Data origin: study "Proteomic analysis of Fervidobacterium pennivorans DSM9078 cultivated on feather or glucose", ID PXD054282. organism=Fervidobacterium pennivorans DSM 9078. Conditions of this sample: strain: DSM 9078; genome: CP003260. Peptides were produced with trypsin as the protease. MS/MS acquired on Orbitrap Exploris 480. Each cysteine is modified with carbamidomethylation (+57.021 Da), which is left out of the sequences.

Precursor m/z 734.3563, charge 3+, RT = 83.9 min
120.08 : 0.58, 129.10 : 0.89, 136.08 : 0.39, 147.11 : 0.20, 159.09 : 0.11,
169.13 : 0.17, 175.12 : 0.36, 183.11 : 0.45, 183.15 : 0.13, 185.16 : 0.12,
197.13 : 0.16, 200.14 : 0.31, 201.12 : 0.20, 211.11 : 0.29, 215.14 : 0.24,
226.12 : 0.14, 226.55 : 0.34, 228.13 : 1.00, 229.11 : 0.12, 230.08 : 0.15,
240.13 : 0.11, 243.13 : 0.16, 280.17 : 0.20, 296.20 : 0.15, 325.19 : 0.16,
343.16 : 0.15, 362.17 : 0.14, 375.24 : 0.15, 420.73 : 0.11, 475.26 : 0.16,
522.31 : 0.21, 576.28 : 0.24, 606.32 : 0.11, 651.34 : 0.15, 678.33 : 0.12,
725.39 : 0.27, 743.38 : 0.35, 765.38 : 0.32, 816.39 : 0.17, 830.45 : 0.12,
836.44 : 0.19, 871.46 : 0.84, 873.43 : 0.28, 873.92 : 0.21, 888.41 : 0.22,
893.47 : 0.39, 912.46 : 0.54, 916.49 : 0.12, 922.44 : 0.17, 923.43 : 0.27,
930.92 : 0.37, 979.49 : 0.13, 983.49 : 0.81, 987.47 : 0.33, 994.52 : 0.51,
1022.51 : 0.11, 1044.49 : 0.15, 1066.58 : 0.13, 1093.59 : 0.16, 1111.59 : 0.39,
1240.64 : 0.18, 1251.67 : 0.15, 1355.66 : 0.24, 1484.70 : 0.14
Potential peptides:
#1 LNLDNFEDEKAFNEFSIR (prob. 99%)
Theoretical neutral mass: 2200.0437 Da
Precursor mass error: +1.5 ppm
Matched intensity: 44%
Bond coverage: 14 of 17
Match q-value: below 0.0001
Protein: Diguanylate cyclase (GGDEF) domain-containing protein (Ferpe_1773, H9UE83)
Residues: 341-358
Specificity: one end was not made by the enzyme
What each peak is: 120.08 imm(F) | 175.12 y(1)+ | 183.11 int(SI-H2O) | 200.14 a(2)+ | 201.12 int(SI) | 211.11 b(2)-NH3+ | 228.13 b(2)+ | 230.08 int(DN) | 375.24 y(3)+ | 651.34 y(5)+ | 678.33 y(11)++ | 765.38 y(6)+ | 816.39 y(13)++ | 912.46 y(7)+ | 930.92 y(15)++ | 983.49 y(8)+ | 987.47 y(16)++ | 1044.49 y(17)++ | 1111.59 y(9)+ | 1240.64 y(10)+ | 1355.66 y(11)+ | 1484.70 y(12)+